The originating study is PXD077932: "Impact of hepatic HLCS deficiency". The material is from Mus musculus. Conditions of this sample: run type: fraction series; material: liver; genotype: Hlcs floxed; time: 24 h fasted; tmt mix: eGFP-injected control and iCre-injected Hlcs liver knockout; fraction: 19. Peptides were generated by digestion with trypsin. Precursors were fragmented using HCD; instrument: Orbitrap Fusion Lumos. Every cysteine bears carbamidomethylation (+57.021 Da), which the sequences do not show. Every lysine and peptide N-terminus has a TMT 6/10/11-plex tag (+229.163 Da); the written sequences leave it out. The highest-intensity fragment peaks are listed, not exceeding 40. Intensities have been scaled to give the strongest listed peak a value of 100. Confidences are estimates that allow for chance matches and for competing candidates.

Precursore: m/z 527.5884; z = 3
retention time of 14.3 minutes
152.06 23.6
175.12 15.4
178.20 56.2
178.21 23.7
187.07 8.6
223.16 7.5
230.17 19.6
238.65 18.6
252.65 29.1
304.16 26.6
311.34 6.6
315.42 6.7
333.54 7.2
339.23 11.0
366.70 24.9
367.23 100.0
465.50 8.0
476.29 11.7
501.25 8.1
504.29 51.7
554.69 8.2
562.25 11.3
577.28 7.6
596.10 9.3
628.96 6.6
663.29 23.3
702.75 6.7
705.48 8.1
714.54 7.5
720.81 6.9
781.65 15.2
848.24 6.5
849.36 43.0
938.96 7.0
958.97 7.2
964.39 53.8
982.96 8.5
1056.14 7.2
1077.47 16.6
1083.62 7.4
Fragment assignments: b1 (367.23); y8 (964.39); b2 (504.29); y7 (849.36); b2++ (252.65); y2 (304.16); b4++ (366.70); y5 (663.29); tag ion (230.17); y9 (1077.47); y1 (175.12); a2 (476.29); y4 (562.25); a1 (339.23); internal GE (187.07); b7-H2O++ (501.25)
Match: HHLDGETEEER, probability 99%
Mods: only the fixed ones
Molecular formula: C62[13C]4H102N19[15N]O25
Calculated monoisotopic mass: 1579.7430 Da
Bond coverage: 8 of 10
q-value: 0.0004
Protein: Glutathione S-transferase Mu 1 (Gstm1, P10649)
Species: Mus musculus
Observed mass: 1579.743 Da
Order taken from the database: G5-E6